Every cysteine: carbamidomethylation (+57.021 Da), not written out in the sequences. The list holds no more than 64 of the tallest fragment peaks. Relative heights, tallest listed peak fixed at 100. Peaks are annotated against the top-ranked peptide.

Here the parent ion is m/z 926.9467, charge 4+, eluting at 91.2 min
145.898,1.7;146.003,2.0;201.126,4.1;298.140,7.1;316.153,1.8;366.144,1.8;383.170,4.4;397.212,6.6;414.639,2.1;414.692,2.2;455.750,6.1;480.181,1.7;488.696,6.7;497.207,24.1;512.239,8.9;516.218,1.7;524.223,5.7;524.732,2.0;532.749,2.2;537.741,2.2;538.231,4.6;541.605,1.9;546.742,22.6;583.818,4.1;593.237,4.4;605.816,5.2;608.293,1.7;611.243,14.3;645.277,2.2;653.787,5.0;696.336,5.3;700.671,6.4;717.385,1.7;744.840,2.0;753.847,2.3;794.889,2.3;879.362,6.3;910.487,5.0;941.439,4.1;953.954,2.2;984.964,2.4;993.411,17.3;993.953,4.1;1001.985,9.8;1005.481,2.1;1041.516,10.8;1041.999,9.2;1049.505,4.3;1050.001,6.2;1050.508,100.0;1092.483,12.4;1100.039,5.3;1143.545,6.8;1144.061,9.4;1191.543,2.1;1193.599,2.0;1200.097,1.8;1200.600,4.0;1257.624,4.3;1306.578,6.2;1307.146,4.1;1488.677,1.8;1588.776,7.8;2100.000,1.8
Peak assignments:
m/z 532.749: y8++
m/z 1588.776: y13
m/z 794.889: y13++
m/z 1001.985: y17++
m/z 2100.000: y18
m/z 1050.508: y18++
m/z 700.671: y18+++
m/z 1100.039: y19++
m/z 1143.545: y20++
m/z 1200.097: y21++
m/z 1257.624: y22++
m/z 1307.146: y23++
m/z 524.223: b5
m/z 611.243: b6
m/z 383.170: b8++
m/z 879.362: b9
m/z 993.411: b10
m/z 497.207: b10++
m/z 1092.483: b11
m/z 546.742: b11++
m/z 1191.543: b12
m/z 1306.578: b13
m/z 653.787: b13++
m/z 753.847: b15++
m/z 1041.516: y18-H2O++
m/z 1041.999: y18-NH3++
m/z 593.237: b6-H2O
m/z 488.696: b10-NH3++
m/z 537.741: b11-H2O++
m/z 538.231: b11-NH3++
m/z 645.277: b13-NH3++
m/z 1488.677: b15-H2O
m/z 744.840: b15-H2O++
m/z 1050.001: b21-H2O++
m/z 201.126: IS internal
m/z 298.140: DIS-H2O internal
m/z 316.153: DIS internal
m/z 397.212: PPTT internal
m/z 512.239: PPTTD internal
m/z 1200.600: y21++ M+1
Candidate sequences:
1. AAHDESPGNNVVDISVPPTTDGQKPNKLQCCQN[+0.9840]L 30%
2. AAHDESPGNNVVDISVPPTTDGQKPN[+0.9840]KLQCCQNL 20%
3. AAHDESPGNNVVDISVPPTTDGQKPNKLQ[+0.9840]CCQNL 15%
4. AAHDESPGNNVVDISVPPTTDGQKPNKLQCCQ[+0.9840]NL 10%
5. none of these 25%
The fragments leave the site open.

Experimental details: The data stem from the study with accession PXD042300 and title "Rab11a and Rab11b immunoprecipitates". This sample is of Homo sapiens origin. Conditions of this sample: strain: HEK293T; material: cell lysate immunoprecipitate; genotype: transient overexpression of 3xFLAG-RAB11B; treatment: pull-down bait: FLAG-RAB11B; extract: anti-FLAG M2 immunoprecipitate, SDS-PAGE in-gel trypsin digest. Protease: trypsin. How were the spectra acquired? On Q Exactive HF, using HCD.